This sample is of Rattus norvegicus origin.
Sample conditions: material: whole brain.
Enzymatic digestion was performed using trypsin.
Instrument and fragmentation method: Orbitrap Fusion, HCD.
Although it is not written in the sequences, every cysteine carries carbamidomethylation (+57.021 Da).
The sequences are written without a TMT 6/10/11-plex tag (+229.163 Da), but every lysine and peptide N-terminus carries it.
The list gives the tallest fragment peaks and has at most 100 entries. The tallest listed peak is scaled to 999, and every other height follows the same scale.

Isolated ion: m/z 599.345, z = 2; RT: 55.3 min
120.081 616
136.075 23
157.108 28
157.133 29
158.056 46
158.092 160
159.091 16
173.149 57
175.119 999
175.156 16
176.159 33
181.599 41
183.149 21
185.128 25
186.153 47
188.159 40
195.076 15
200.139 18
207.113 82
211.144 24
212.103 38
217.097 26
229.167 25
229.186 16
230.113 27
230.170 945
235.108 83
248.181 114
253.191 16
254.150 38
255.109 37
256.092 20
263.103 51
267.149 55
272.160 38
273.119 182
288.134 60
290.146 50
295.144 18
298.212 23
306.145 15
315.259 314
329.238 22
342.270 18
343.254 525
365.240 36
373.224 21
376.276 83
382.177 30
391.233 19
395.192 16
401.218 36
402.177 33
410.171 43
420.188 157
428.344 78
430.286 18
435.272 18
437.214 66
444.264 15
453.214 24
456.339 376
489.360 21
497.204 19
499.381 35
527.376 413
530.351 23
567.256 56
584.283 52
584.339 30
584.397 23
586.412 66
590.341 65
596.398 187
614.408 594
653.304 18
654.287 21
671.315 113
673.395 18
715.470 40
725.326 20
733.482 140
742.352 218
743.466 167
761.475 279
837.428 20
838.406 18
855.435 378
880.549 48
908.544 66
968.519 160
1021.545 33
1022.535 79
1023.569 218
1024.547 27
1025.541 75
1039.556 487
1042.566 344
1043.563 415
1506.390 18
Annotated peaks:
175.119  y1
290.146  y2
437.214  y3
584.283  y4
671.315  y5
742.352  y6
855.435  y7
343.254  b1
456.339  b2
527.376  b3
614.408  b4
761.475  b5
908.544  b6
1023.569  b7
157.108  y1-H2O
158.092  y1-NH3
273.119  y2-NH3
420.188  y3-NH3
567.256  y4-NH3
653.304  y5-H2O
654.287  y5-NH3
725.326  y6-NH3
837.428  y7-H2O
838.406  y7-NH3
596.398  b4-H2O
743.466  b5-H2O
315.259  a1
428.344  a2
499.381  a3
586.412  a4
733.482  a5
880.549  a6
590.341  p-H2O^2+
157.133  internal LA-CO
185.128  internal LA
207.113  internal SF-CO
217.097  internal SF-H2O
235.108  internal SF
254.150  internal LAS-H2O
263.103  internal FD
267.149  internal FF-CO
272.160  internal LAS
288.134  internal ASF-H2O
295.144  internal FF
306.145  internal ASF
382.177  internal SFF
410.171  internal FFD
453.214  internal ASFF
497.204  internal SFFD
120.081  F immonium
230.170  intact tag
Candidate peptides:
1) LLASFFDR (prob. 99%)
PTMs: only the fixed ones
Cleavages seen: 7 of 7
Residues the ladder does not order: none